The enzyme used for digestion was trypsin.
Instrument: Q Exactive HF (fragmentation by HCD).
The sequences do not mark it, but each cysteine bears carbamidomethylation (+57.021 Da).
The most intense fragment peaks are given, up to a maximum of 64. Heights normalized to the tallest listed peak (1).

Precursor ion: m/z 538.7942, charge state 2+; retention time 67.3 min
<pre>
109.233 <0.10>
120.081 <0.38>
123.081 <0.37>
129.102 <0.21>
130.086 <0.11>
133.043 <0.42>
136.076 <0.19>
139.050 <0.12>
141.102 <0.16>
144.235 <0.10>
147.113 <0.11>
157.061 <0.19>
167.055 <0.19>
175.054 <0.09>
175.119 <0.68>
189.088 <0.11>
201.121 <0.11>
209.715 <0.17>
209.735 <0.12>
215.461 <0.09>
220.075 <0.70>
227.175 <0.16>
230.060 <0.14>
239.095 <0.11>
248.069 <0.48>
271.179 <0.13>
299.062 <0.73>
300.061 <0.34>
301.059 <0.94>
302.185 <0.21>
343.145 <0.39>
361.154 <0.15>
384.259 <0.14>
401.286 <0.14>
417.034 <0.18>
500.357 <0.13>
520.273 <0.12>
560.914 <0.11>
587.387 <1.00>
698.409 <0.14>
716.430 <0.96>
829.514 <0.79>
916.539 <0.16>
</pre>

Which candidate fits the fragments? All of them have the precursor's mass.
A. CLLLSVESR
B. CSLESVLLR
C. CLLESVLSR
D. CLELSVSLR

B, i.e. CSLESVLLR. The b and y ions that match come to 2 for A, 9 for B, 2 for C and 2 for D.

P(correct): 0.99
Peaks accounted for: 175.119 y1, 401.286 y3, 500.357 y4, 587.387 y5, 716.430 y6, 829.514 y7, 916.539 y8, 248.069 b2, 361.154 b3, 271.179 y2-NH3, 384.259 y3-NH3, 230.060 b2-H2O, 343.145 b3-H2O, 133.043 a1, 220.075 a2, 201.121 internal SL, 227.175 internal LL